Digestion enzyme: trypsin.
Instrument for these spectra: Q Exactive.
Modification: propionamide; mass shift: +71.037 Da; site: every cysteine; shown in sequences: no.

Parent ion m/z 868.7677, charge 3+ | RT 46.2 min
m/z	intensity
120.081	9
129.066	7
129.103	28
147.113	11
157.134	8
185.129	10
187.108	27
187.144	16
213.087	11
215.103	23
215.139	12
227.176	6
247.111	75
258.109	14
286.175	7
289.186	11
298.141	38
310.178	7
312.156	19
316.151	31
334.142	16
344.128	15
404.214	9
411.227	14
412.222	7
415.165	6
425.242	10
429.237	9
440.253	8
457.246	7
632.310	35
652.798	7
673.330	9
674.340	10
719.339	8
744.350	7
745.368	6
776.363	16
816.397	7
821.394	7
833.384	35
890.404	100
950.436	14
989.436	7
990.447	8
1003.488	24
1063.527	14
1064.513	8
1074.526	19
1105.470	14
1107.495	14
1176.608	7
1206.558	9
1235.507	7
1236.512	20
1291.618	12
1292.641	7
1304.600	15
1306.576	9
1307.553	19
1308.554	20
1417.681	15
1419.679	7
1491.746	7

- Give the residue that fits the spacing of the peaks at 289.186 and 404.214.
  Between the peaks lies a gap of 115.028, matching aspartate (D), for which the residue mass is 115.027.

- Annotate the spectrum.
  147.11: y(1) | 289.19: y(3) | 404.21: y(4) | 632.31: y(6) | 719.34: y(7) | 776.36: y(8) | 833.38: y(9) | 890.40: y(10) | 1003.49: y(11) | 1074.53: y(12) | 129.07: b(2) | 258.11: b(3) | 1304.60: b(12) | 652.80: b(12)++ | 1417.68: b(13) | 129.10: y(1)-H2O | 312.16: internal PDV | 344.13: internal PMD | 415.17: internal PMDA | 425.24: internal PDVI | 440.25: internal KPDV | 120.08: imm(F)

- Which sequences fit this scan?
  GAEQMNSFKPDVIIALGGGSPMDAAK
How sure: very high, 99%
Further peaks fit a co-eluting peptide: DVTLAMDCAASEFYK/2 at m/z 867.89, with 215.10: b(2) | 310.18: y(2) | 316.15: b(3) | 429.24: b(4) | 457.25: y(3) | 989.44: y(8) | 1235.51: y(10)